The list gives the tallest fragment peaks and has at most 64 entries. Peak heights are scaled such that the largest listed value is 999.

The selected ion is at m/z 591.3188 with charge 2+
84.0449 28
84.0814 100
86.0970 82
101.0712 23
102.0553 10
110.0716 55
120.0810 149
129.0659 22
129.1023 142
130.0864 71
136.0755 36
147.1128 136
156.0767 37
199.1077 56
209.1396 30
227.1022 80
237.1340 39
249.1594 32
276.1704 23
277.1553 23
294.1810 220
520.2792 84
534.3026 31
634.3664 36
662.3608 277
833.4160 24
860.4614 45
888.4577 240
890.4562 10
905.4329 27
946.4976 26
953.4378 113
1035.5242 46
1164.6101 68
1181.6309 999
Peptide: RITYQPEFK, probability 99%
Elemental formula: C55H84N14O15
Calculated mass: 1180.6241 Da
Precursor error: -0.9 ppm
Explained intensity: 86%
Backbone bonds with an ion: 4 of 8
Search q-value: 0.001
Protein: Vitellogenin (NEMVEDRAFT_v1g205229, A7S177)
Residues: 526-534
Specificity: one end was not made by the enzyme
Residues whose order the peaks leave open: R1-Y4, P6-E7
Fragment assignments:
| m/z | ion |
|---|---|
| 84.0449 | imm E-H2O |
| 84.0814 | imm K-NH3 |
| 86.0970 | imm L/I |
| 101.0712 | imm Q |
| 102.0553 | imm E |
| 120.0810 | imm F |
| 129.1023 | y1-H2O |
| 130.0864 | y1-NH3 |
| 136.0755 | imm Y |
| 147.1128 | y1 |
| 199.1077 | int. PE-CO |
| 227.1022 | int. PE |
| 276.1704 | y2-H2O |
| 277.1553 | y2-NH3 |
| 294.1810 | y2 |
| 520.2792 | y4 |
| 534.3026 | b4 |
| 634.3664 | a5 |
| 662.3608 | b5 |
| 860.4614 | a7 |
| 888.4577 | b7 |
| 1035.5242 | b8 |
| 1181.6309 | parent |

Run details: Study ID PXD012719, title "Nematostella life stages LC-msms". Origin (species): Nematostella vectensis. The digestion used trypsin. Acquisition instrument: Q Exactive. Processing: isotope clusters collapsed and converted to charge 1; other peaks left as measured.